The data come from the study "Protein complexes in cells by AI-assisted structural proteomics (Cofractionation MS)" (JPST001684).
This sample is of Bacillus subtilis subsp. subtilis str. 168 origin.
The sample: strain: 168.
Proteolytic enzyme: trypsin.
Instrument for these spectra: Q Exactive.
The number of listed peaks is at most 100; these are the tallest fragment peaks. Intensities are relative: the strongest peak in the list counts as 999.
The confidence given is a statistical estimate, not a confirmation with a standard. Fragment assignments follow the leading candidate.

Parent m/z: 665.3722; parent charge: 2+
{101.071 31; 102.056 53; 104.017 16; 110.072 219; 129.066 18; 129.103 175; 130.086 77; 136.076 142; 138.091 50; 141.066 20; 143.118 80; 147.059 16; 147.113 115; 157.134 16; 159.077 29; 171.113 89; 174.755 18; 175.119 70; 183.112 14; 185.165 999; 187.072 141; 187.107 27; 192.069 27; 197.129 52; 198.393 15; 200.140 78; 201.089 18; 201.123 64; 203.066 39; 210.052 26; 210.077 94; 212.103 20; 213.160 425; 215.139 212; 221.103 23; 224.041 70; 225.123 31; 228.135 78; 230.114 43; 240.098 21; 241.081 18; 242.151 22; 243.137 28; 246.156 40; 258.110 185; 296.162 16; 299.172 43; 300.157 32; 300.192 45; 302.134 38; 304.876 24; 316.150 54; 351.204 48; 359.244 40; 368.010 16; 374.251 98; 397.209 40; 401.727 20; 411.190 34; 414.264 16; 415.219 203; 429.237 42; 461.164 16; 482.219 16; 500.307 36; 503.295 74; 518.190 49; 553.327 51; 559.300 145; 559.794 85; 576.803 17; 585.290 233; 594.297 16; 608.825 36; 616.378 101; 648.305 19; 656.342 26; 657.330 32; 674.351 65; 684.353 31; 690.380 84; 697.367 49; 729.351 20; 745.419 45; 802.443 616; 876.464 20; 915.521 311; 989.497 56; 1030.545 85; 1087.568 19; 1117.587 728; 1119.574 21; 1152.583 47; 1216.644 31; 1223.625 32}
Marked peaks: 147.113: y1 +K | 374.251: y3 +AR | 503.295: y4 +E | 616.378: y5 +L | 745.419: y6 +E | 802.443: y7 +G | 401.727: y7++ | 915.521: y8 +I | 1030.545: y9 +D | 1117.587: y10 +S | 559.300: y10++ | 1216.644: y11 +V | 608.825: y11++ | 213.160: b2 +LV | 300.192: b3 +S | 415.219: b4 +D | 129.103: y1-H2O | 130.086: y1-NH3 | 397.209: b4-H2O | 185.165: a2 | 143.118: int(IG-CO) | 159.077: int(GE-CO) | 171.113: int(IG) | 187.072: int(GE) | 187.107: int(VS) | 201.089: int(EA) | 203.066: int(SD) | 300.157: int(IGE) | 302.134: int(VSD) | 316.150: int(SDI) | 102.056: E immonium
Top candidate: LVSDIGELEARK
Confidence: very strong, 99%
Molecular formula: C57H100N16O20
Theoretical neutral mass: 1328.7300 Da
Bond coverage: 10 of 11
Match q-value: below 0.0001